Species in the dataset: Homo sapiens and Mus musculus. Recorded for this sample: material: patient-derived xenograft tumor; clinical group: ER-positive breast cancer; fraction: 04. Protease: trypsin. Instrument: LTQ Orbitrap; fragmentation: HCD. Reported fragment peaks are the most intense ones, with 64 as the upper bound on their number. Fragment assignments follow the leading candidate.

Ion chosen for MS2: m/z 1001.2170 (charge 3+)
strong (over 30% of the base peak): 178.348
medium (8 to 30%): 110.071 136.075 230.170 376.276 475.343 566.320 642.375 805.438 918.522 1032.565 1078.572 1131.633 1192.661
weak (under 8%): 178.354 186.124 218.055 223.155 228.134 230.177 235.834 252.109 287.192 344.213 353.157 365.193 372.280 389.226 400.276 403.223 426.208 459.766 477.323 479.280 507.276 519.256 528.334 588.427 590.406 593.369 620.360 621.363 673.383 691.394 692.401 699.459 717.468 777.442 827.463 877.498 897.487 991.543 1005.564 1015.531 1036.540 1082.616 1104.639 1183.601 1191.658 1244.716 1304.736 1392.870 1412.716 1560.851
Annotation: [(230.170, "tag ion"), (376.276, "y1"), (1032.565, "b7"), (642.375, "b4"), (805.438, "b5"), (110.071, "imm(H)"), (1131.633, "b8"), (918.522, "b6"), (1078.572, "y7"), (475.343, "y2"), (1192.661, "y8 isotope"), (136.075, "imm(Y)"), (777.442, "a5"), (1191.658, "y8"), (528.334, "b3"), (1244.716, "b9"), (400.276, "b2"), (877.498, "y5"), (717.468, "y4"), (287.192, "b1"), (252.109, "int. NH"), (1304.736, "y9"), (991.543, "y6"), (588.427, "y3"), (228.134, "int. LN"), (372.280, "a2"), (699.459, "y4-H2O"), (1560.851, "b12"), (1015.531, "b7-NH3"), (365.193, "int. NHI"), (897.487, "b14-NH3++"), (353.157, "int. TNH"), (519.256, "int. LQNY")]
Suggested sequence: [+229.1629]-GLQNYLNVITTNHILSNC[+57.0215]ELVK[+229.1629]
Confidence: secure
PTMs: a TMT 6/10/11-plex tag on the N-terminus, carbamidomethylation on C18 and a TMT 6/10/11-plex tag on K22; Chemical formula: C127[13C]8H223N33[15N]2O39S; Error: -6.0 ppm; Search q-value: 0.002; Species: Homo sapiens